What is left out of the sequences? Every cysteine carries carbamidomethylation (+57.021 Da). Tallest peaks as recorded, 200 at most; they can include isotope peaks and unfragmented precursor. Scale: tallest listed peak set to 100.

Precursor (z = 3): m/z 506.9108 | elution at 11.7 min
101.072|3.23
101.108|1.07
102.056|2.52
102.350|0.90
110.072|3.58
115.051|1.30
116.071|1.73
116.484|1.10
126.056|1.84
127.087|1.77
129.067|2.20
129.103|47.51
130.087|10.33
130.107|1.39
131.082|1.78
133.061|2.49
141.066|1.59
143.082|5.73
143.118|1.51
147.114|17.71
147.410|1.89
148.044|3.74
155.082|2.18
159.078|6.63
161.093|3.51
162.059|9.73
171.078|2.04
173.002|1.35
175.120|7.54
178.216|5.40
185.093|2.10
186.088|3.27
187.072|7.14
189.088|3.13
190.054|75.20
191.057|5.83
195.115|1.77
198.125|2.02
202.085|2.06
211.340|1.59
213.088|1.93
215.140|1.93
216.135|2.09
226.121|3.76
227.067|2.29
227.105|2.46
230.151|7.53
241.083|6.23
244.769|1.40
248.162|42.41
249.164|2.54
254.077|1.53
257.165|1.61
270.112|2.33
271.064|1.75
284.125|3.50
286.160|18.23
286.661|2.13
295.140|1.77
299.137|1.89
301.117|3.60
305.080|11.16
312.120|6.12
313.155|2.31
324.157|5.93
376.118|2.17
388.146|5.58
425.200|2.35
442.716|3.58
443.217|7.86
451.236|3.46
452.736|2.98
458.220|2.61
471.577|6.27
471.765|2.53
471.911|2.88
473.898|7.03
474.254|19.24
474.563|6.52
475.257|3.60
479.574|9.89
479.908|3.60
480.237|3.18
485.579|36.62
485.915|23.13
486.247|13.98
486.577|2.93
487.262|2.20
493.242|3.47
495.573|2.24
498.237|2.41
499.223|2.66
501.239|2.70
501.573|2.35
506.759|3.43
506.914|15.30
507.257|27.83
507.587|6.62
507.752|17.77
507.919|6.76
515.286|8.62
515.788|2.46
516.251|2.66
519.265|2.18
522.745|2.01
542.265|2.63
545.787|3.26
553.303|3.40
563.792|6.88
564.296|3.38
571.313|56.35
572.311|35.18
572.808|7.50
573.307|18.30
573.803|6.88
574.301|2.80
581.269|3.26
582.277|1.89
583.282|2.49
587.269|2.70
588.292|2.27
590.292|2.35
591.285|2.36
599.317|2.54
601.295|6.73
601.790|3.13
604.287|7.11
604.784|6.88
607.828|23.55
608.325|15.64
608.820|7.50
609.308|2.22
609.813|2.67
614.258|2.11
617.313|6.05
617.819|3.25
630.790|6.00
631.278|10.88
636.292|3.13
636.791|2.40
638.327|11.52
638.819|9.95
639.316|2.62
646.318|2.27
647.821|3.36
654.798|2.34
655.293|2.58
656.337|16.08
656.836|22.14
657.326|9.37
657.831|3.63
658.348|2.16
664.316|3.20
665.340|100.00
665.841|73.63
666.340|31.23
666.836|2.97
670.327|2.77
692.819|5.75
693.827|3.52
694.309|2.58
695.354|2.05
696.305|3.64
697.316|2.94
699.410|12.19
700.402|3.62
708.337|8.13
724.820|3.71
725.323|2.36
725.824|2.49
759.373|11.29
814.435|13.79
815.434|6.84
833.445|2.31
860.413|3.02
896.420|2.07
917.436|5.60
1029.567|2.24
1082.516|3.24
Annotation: y12++ 665.340; b1 190.054; y12++ iso1 665.841; y5 571.313; y1-H2O 129.103; y2 248.162; p-CH4SO+++ 485.579; y5 iso1 572.311; y12++ iso2 666.340; p+++ iso1 507.257; y11++ 607.828; p-CH4SO+++ iso1 485.915; y12-H2O++ iso1 656.836; y4 474.254; y5 iso2 573.307; y5++ 286.160; y1 147.114; y12-H2O++ 656.337; y11++ iso1 608.325; p+++ 506.914; p-CH4SO+++ iso2 486.247; y7 814.435; y6 699.410; b2 305.080; y1-NH3 130.087; a1 162.059; y9++ 515.286; y2-H2O 230.151; y11++ iso2 608.820; internal DA 187.072; y10-NH3++ 563.792; y7 iso1 815.434; p+++ iso3 507.919; internal DA-CO 159.078; p+++ iso2 507.587; b2-CH4SO 241.083; b3-CH4SO 312.120; internal PPE 324.157; b1 iso1 191.057; internal DANS 388.146; y6 iso1 700.402; internal DAN 301.117; y4 iso1 475.257; y5-H2O 553.303; y10-NH3++ iso1 564.296; internal AN 186.088; b11++ 636.292; y12++ iso3 666.836; p-CH4SO+++ iso3 486.577; y5 iso3 574.301; p-NH3+++ 501.239; y11-NH3++ 599.317; y2 iso1 249.164; y8++ 471.765; Imm-E 102.056; internal PE 227.105; y9++ iso1 515.788; b11++ iso1 636.791; internal PPET 425.200; p-NH3+++ iso1 501.573; y9 1029.567; b3 376.118; y5++ iso1 286.661; internal SK 216.135; internal NS 202.085; internal SK-H2O 198.125; internal PP 195.115; y2-NH3++ 116.071; y1-H2O iso1 130.107; Imm-K 101.108
Proposed peptide: [+42.0106]-M[+15.9949]DANSKDKPPETK [confident, 99%]
PTMs: acetylation on the N-terminus and oxidation on M1
Chemical formula: C62H103N17O25S
Precursor error: +4.9 ppm
Matched intensity: 70%
Cleavages seen: 11 of 12
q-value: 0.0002
Measured neutral mass: 1517.711 Da

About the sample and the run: Experimental condition: run type: standard; material: synthetic tryptic peptide pool. Precursors were fragmented using HCD; instrument: Orbitrap Fusion ETD. Material: synthetic peptides.